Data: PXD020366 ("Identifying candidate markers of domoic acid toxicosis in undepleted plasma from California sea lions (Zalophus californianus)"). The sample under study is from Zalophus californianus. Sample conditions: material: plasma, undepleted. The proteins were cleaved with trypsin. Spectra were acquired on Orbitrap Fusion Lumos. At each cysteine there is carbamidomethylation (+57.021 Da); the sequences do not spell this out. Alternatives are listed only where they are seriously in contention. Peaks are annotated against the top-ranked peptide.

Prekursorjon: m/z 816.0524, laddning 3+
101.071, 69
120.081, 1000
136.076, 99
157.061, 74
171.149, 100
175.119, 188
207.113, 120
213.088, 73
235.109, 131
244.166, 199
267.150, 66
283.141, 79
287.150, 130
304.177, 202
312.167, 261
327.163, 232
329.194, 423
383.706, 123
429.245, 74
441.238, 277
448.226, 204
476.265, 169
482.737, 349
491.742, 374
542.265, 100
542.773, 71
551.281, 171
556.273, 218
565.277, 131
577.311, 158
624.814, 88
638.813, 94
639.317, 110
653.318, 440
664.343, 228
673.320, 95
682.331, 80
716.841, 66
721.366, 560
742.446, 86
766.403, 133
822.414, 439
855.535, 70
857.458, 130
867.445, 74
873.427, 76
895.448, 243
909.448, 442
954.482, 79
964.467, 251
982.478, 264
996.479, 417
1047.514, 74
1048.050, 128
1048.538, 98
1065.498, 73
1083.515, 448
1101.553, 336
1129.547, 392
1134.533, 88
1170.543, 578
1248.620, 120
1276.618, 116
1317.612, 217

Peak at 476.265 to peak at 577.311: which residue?
Observed difference: 101.046. Matching residue: threonine (T). Residue mass: 101.048.

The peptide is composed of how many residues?
22 residues in total.

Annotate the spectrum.
y1 at 175.119, y3 at 329.194, y4 at 476.265, y5 at 577.311, y6 at 664.343, y7 at 721.366, y8 at 822.414, y9 at 909.448, y10 at 996.479, y11 at 1083.515, y11++ at 542.265, y12 at 1170.543, y13 at 1317.612, b2 at 304.177, b3 at 441.238, b5 at 653.318, b5++ at 327.163, b6 at 766.403, b6++ at 383.706, b7 at 895.448, b7++ at 448.226, b8 at 982.478, b8++ at 491.742, b9 at 1129.547, b9++ at 565.277, b10 at 1276.618, b10++ at 638.813, b11++ at 682.331, y3-NH3 at 312.167, y11-H2O at 1065.498, b2-NH3 at 287.150, b8-H2O at 964.467, b8-H2O++ at 482.737, b9-H2O++ at 556.273, b11-H2O++ at 673.320, b12-H2O++ at 716.841, a7 at 867.445, a8 at 954.482, a9 at 1101.553, a10 at 1248.620, internal SF-CO at 207.113, internal PD at 213.088, internal SF at 235.109, Imm-F at 120.081, b10++ M+1 at 639.317

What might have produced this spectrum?
#1 FRHPDLESFFSSSSTGSTFPGR: confident, 99%

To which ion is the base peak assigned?
Ion: Imm-F. m/z: 120.081. Corresponds to the immonium ion of phenylalanine.

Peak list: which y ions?
y1, y3, y4, y5, y6, y7, y8, y9, y10, y11, y12 and y13.

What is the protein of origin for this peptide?
Fibrinogen alpha chain (FGA, A0A6J2DLB9), residues 522 to 543.

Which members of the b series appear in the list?
b2, b3, b5, b6, b7, b8, b9, b10 and b11.